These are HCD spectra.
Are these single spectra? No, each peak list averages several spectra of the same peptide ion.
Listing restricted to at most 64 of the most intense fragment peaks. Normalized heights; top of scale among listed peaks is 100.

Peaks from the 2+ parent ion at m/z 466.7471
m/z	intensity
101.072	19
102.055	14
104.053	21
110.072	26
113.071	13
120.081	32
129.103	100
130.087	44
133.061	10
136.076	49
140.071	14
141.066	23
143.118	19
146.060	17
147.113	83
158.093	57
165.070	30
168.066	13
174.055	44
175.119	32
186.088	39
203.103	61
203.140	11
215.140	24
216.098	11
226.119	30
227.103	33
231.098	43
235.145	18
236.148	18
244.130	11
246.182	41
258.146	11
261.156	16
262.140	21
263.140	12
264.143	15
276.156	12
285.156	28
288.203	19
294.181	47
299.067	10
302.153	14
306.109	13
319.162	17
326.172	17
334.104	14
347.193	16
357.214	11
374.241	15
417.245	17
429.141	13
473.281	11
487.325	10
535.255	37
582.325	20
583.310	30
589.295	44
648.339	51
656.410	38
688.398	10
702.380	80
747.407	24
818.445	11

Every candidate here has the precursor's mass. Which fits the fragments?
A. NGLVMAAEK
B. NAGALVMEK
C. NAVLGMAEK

C

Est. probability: 99%
Labelled peaks: 102.055 is imm(E), 104.053 is imm(M), 129.103 is y1-18, 130.087 is y1-17, 147.113 is y1, 158.093 is a2, 186.088 is b2, 258.146 is y2-18, 276.156 is y2, 285.156 is b3, 302.153 is internal LGM, 347.193 is y3, 535.255 is y5, 648.339 is y6, 747.407 is y7, 818.445 is y8